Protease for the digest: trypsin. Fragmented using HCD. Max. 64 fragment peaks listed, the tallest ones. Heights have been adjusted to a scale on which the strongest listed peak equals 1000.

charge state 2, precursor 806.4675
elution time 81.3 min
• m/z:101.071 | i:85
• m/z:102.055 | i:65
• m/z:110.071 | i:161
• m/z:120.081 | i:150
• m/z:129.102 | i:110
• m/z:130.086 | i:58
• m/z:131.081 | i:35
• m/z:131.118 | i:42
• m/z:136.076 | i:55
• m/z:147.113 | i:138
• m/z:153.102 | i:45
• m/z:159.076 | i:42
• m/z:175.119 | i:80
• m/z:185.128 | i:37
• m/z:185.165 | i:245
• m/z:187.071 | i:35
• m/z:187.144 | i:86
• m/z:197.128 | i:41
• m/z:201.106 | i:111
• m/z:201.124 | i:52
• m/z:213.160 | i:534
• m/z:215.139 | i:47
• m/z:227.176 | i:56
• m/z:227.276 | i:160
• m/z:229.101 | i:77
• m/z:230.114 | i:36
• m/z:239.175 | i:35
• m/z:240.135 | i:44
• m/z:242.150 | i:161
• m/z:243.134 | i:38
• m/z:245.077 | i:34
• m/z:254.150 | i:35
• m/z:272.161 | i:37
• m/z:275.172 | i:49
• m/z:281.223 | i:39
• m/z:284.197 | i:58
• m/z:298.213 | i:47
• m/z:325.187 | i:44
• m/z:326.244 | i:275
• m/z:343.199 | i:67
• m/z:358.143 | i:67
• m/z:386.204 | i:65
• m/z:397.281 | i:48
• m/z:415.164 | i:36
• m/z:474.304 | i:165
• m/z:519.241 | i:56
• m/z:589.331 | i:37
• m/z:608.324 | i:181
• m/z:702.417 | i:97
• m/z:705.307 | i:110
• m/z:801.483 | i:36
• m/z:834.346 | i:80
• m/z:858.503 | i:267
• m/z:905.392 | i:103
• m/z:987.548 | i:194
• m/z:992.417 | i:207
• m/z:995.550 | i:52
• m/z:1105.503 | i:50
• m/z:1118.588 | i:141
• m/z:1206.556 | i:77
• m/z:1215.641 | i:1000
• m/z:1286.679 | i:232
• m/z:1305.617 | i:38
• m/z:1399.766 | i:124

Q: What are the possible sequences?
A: VLLAPMEGVLDSLVR
P(correct): 90%
Next best: none

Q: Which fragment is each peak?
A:
175.119,y1 +R
474.304,y4 +SLV
589.331,y5 +D
702.417,y6 +L
801.483,y7 +V
858.503,y8 +G
987.548,y9 +E
1118.588,y10 +M
1215.641,y11 +P
608.324,y11(2+)
1286.679,y12 +A
1399.766,y13 +L
213.160,b2 +VL
326.244,b3 +L
397.281,b4 +A
185.165,a2
159.076,int. EG-CO
185.128,int. LA
187.071,int. EG
201.106,int. PM-CO
201.124,int. SL
227.176,int. LL
229.101,int. PM
298.213,int. LLA
358.143,int. PME
415.164,int. PMEG
102.055,E immonium
Likely co-fragmented peptide: LQTLGLTQGTVVTISAEGEDEQK, charge 3, m/z 806.42; its peaks: y1 147.113, b2 242.150, y2 275.172, b3 343.199, y4 519.241, y6 705.307, y7 834.346, y8 905.392, y9 992.417, y10 1105.503, y11 1206.556, y12 1305.617